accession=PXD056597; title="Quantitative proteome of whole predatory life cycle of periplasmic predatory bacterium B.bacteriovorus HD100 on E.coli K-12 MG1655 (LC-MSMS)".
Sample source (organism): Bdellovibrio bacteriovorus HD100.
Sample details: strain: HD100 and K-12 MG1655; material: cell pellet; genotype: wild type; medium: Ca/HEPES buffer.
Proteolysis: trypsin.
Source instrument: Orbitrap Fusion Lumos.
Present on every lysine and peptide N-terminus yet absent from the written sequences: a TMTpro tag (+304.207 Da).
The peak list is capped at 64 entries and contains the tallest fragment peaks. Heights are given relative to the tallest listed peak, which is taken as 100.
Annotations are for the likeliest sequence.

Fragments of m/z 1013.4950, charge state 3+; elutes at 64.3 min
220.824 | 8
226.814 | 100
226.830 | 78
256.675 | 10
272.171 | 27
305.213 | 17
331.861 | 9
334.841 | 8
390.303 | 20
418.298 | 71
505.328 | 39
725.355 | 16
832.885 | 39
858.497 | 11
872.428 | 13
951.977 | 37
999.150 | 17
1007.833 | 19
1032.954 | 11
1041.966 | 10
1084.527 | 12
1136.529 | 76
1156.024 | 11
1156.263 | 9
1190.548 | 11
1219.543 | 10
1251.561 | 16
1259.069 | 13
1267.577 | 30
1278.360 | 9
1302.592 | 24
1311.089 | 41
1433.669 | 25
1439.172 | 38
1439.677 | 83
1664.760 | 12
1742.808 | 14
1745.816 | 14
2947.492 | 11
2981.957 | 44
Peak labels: 305.213: tag ion, 390.303: a1, 418.298: b1, 505.328: b2, 725.355: y7, 832.885: y14^2+, 858.497: b6, 872.428: y8, 951.977: b15^2+, 1032.954: y18-17^2+, 1136.529: y10, 1190.548: y21^2+, 1251.561: y11, 1259.069: y23-17^2+, 1267.577: y23^2+, 1311.089: y24^2+, 1664.760: y14
Hits:
* ISPGQAVNTSDRQEDYTFSAGFTSR, 90%
Mods: only the fixed ones; Elemental formula: C124[13C]7H201N35[15N]2O46; Precursor mass error: -2.3 ppm; Bond coverage: 9 of 24; Protein: Organic solvent tolerance protein (ostA, Q6MLA3); Location: 698-722; Precursor neutral mass: 3037.463 Da; Order not shown by the fragments: P3-G4, Q5-A6, V7-D11, R12-E14, Y16-T17, S19-R25